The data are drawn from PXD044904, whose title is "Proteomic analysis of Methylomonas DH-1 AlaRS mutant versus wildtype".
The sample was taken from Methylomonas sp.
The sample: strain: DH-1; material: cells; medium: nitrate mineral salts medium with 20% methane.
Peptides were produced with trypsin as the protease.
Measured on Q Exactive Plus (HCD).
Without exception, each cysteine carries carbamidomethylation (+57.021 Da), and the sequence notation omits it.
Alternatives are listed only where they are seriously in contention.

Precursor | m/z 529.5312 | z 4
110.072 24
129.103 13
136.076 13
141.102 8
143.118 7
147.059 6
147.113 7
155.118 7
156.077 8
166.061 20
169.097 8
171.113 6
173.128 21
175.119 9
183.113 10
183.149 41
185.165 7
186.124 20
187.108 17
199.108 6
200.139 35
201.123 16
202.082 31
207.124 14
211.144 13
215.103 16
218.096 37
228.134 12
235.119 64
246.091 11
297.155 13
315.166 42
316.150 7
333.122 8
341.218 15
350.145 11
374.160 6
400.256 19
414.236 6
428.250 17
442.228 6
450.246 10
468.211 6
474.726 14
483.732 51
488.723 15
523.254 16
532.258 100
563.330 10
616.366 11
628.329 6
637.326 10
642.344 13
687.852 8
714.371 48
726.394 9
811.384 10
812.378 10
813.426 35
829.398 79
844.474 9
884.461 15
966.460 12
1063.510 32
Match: ISNIVDVTPIPHN[Deamidated]GCRPPK
Confidence: 0.99
Chemical formula: C92H151N27O28S; Precursor error: +0.7 ppm; Observed mass: 2114.096 Da; Order not shown by the fragments: I1-S2, V5-D6, P9-I10, G14-R16
Matched peaks: 147.113: y1 +K | 341.218: y3 +PP | 171.113: y3^2 | 714.371: y6 +GCR | 829.398: y7 +N[Deamidated] | 966.460: y8 +H | 483.732: y8^2 | 1063.510: y9 +P | 532.258: y9^2 | 637.326: y11^2 +PI | 687.852: y12^2 +T | 201.123: b2 +IS | 315.166: b3 +N | 428.250: b4 +I | 642.344: b6 +VD | 129.103: y1-H2O | 812.378: y7-NH3 | 183.113: b2-H2O | 297.155: b3-H2O | 173.128: a2 | 400.256: a4 | 183.149: int(PI-CO) | 187.108: int(VD-CO) | 199.108: int(TP) | 200.139: int(NI-CO) | 202.082: int(SN) | 207.124: int(PH-CO) | 211.144: int(PI) | 215.103: int(VD) | 228.134: int(NI) | 235.119: int(PH) | 316.150: int(DVT) | 350.145: int(PHN[Deamidated]) | 374.160: int(GCR) | 414.236: int(SNIV) | 442.228: int(NIVD) | 110.072: imm(H)